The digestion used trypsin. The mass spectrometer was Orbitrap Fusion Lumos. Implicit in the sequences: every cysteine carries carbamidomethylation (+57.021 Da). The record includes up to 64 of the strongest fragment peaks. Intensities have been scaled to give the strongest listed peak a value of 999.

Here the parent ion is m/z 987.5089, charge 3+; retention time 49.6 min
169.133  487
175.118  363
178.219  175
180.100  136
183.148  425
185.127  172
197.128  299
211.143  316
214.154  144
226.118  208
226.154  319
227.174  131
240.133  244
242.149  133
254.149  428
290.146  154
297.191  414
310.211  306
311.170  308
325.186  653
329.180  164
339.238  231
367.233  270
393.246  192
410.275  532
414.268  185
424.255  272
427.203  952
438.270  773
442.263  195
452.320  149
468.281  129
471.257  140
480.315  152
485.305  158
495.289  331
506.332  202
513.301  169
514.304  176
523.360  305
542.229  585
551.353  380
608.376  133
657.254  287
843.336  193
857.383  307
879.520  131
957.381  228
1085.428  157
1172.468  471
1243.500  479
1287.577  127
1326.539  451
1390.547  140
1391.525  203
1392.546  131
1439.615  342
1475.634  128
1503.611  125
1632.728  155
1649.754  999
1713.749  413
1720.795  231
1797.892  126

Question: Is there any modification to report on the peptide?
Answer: Yes, the peptide bears oxidation on M18.

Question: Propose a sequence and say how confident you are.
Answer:
1. IAGPVIIAGSLLAAPILM[+15.9949]ASQNWDDHDR | 99%

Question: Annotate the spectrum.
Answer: y1 = 175.118 | b2 = 185.127 | a3 = 214.154 | internal AGP = 226.118 | internal AAP = 240.133 | b3 = 242.149 | internal GPV = 254.149 | y2 = 290.146 | internal PVI = 310.211 | internal AGPV = 325.186 | internal IAGS = 329.180 | internal GPVI = 367.233 | a5 = 410.275 | y3 = 427.203 | b5 = 438.270 | a6 = 523.360 | y4 = 542.229 | b6 = 551.353 | y5 = 657.254 | y6 = 843.336 | y14(2+) = 857.383 | b10 = 879.520 | y7 = 957.381 | y8 = 1085.428 | y9 = 1172.468 | y10 = 1243.500 | y11-CH4SO = 1326.539 | y11 = 1390.547 | y12-CH4SO = 1439.615 | y12 = 1503.611 | y14-CH4SO = 1649.754 | y14 = 1713.749 | y15-CH4SO = 1720.795

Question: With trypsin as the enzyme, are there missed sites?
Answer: The peptide contains none.